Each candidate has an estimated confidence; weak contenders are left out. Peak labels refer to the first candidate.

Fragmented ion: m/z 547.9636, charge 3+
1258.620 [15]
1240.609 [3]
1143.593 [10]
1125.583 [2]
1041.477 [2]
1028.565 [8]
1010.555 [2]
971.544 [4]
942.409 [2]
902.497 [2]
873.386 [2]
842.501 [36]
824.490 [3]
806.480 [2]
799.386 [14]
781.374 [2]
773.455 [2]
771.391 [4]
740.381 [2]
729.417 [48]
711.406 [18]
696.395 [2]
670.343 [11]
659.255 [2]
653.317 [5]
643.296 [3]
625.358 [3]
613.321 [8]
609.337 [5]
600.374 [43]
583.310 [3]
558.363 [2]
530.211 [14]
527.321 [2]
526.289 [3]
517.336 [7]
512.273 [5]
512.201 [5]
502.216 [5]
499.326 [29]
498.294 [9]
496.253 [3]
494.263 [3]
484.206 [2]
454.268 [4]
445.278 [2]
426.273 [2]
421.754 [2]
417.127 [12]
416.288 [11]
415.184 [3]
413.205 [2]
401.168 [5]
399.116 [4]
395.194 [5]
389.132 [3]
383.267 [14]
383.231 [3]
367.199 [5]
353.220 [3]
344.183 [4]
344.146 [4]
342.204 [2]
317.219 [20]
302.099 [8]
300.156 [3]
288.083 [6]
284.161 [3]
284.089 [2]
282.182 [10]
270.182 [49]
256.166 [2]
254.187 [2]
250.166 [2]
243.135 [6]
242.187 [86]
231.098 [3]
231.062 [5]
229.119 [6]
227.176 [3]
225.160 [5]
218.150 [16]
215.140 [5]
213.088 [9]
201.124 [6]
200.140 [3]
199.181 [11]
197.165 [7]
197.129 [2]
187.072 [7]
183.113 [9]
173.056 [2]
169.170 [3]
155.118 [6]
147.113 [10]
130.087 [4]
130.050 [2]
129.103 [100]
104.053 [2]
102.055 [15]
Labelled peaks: no ion series assigned
Sequence: not identified
Observed mass: 1640.869 Da

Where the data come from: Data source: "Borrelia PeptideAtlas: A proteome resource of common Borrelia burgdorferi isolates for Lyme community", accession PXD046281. The sample was prepared from Borreliella burgdorferi. Experimental condition: run type: fraction series; strain: B31-5A4; extract: total proteome, high pH reversed-phase fractionation; fraction: fraction 11.